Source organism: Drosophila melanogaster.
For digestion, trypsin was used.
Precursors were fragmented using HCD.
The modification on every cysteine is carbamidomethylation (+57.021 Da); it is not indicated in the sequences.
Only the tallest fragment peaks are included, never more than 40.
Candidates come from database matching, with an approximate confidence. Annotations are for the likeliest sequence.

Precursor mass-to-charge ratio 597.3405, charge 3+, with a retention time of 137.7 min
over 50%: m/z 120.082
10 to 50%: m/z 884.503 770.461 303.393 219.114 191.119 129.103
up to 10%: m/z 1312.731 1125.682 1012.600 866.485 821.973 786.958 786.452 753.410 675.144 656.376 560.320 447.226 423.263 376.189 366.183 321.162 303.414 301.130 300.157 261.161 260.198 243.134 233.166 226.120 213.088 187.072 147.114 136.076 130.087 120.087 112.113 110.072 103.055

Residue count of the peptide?
Its length is 15 residues.

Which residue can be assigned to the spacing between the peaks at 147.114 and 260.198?
The spacing of 113.084 matches leucine or isoleucine (L/I), whose residue mass is 113.084.

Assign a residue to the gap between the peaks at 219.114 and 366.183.
Subtraction gives 147.069, which matches the residue mass of phenylalanine (F) (147.068).

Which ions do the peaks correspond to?
110.07 -> imm(H) | 120.08 -> imm(F) | 129.10 -> y1-18 | 130.09 -> y1-17 | 136.08 -> imm(Y) | 147.11 -> y1 | 187.07 -> int. DA | 191.12 -> a2 | 219.11 -> b2 | 233.17 -> int. FL-28 | 260.20 -> y2 | 261.16 -> int. FL | 300.16 -> int. LDA | 301.13 -> int. HY | 366.18 -> b3 | 376.19 -> int. FLD | 423.26 -> y3 | 447.23 -> int. AFLD | 560.32 -> y4 | 656.38 -> y11^2 | 770.46 -> y6 | 786.45 -> y13^2 | 786.96 -> y13^2 M+1 | 821.97 -> y14^2 | 884.50 -> y7 | 1012.60 -> y8 | 1125.68 -> y9

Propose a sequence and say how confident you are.
FAFLDALKNPLHYLK (confidence 99%)

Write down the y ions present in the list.
y1, y2, y3, y4, y6, y7, y8, y9, y11, y13 and y14.

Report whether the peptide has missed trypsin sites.
The sequence shows 1: after K8.